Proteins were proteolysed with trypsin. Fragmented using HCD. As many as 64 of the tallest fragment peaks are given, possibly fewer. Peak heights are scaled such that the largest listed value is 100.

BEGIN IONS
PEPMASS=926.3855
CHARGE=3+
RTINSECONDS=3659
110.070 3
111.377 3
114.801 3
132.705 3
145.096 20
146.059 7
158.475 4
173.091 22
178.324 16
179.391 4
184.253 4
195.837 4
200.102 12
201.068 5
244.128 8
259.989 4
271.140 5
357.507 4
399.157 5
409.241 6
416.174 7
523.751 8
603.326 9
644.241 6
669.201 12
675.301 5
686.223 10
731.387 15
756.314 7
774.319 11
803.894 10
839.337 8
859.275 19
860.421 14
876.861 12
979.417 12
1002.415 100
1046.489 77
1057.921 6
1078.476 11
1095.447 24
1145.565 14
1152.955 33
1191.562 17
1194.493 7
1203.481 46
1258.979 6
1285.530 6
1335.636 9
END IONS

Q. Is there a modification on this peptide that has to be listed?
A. Yes, the peptide is modified: N-ethylmaleimide on C10, N-ethylmaleimide on C11 and oxidation to kynurenine on W13.

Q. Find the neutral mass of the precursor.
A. Multiplying (m/z − 1.00728) by 3 gives a neutral mass of 2776.135 Da.

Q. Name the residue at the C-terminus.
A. The residue is lysine (K).

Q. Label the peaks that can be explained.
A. 1002.415 [y16++]; 1046.489 [y10]; 1203.481 [y20++]; 1152.955 [y19++]; 1095.447 [y18++]; 173.091 [b2]; 145.096 [a2]; 859.275 [internal PC(+125.05)C(+125.05)DW(+3.99)]; 731.387 [y7]; 1145.565 [y11]; 860.421 [y8]; 200.102 [internal AQ]; 669.201 [internal PC(+125.05)C(+125.05)D]; 774.319 [b8]; 1335.636 [y12]; 603.326 [y5]; 523.751 [y10++]; 244.128 [b3]; 756.314 [b8-H2O]; 416.174 [internal AQTD]; 1194.493 [y20-H2O++]; 1258.979 [y21-NH3++]; 409.241 [y3]; 1057.921 [y17-H2O++]; 271.140 [internal AAQ]; 110.070 [H immonium]

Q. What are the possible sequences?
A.
#1 TAAQTDGEPC(+125.05)C(+125.05)DW(+3.99)VGEEGAGHYVK, probable

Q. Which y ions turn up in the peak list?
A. y3, y5, y7, y8, y10, y11, y12, y16, y18, y19 and y20.

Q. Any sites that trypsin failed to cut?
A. None.

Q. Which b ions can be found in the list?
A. b2, b3 and b8.